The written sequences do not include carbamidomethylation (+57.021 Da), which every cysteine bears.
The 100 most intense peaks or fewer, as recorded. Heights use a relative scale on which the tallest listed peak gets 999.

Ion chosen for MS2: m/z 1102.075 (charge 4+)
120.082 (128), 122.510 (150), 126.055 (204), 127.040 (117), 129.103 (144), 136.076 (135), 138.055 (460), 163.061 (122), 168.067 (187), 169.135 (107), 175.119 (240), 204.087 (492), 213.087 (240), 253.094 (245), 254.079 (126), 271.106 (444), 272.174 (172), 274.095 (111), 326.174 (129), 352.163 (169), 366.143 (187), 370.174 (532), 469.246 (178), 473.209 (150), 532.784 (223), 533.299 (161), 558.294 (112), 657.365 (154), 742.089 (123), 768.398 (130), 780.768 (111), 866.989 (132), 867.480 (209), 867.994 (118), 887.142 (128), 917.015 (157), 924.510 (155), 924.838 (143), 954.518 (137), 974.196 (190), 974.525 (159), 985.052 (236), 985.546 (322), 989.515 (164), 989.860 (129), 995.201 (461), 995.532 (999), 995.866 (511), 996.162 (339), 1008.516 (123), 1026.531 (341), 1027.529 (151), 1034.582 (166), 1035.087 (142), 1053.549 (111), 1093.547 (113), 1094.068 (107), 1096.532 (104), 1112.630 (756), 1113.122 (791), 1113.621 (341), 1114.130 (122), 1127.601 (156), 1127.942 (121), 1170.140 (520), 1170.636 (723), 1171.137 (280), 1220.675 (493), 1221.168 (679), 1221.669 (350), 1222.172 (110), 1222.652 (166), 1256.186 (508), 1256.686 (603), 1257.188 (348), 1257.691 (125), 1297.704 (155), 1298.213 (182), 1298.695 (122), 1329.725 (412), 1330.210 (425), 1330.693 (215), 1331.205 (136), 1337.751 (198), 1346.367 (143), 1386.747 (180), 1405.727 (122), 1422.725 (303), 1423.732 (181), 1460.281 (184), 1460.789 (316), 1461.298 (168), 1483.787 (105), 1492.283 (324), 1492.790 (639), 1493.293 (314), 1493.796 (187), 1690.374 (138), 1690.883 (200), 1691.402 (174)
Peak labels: none made
ID: unassigned
Neutral mass: 4404.271 Da

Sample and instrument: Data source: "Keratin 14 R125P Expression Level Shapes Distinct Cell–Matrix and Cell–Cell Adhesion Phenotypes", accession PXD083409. Sampled organism(s): Homo sapiens. Experimental condition: material: integrin adhesion complexes from keratinocytes; time: 72 h culture; extract: DTBP-crosslinked integrin adhesion complex isolation, in-gel trypsin digestion. The protease used was trypsin. For these measurements the instrument was Q Exactive HF.